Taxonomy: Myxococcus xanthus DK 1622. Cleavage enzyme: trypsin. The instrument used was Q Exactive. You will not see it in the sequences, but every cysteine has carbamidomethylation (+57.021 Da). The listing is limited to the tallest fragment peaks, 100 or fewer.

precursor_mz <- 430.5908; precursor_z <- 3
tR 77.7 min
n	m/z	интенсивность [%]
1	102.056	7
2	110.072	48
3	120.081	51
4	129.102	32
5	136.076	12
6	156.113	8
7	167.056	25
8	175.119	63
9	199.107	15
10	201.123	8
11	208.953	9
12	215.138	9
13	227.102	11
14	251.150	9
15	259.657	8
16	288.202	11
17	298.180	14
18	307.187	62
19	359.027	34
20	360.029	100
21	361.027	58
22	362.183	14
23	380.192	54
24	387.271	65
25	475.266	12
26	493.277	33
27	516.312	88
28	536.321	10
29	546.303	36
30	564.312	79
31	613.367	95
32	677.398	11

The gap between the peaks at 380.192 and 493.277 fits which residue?
They sit 113.085 apart, and that matches leucine or isoleucine (L/I) (residue mass 113.084).

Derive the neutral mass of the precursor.
First m/z − 1.00728, then × 3: 1288.751 Da.

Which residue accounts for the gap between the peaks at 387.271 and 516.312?
The interval measures 129.041 and matches glutamate (E), residue mass 129.043.

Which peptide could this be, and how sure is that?
ELHLALPEVLR
Confidence: 99%

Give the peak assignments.
102.056 → a1
110.072 → imm(H)
175.119 → y1
199.107 → internal PE-CO
215.138 → a2
227.102 → internal PE
251.150 → internal LH
288.202 → y2
298.180 → y5-H2O++
307.187 → y5++
362.183 → b3-H2O
380.192 → b3
387.271 → y3
475.266 → b4-H2O
493.277 → b4
516.312 → y4
536.321 → a5
546.303 → b5-H2O
564.312 → b5
613.367 → y5
677.398 → b6

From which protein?
ABC transporter, ATP-binding protein (MXAN_1597, Q1DBX4), residues 266 to 276.

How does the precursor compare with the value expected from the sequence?
Calc. m/z 430.5907, error +0.2 ppm.

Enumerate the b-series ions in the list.
b3, b4, b5 and b6.

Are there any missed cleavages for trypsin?
No missed cleavages.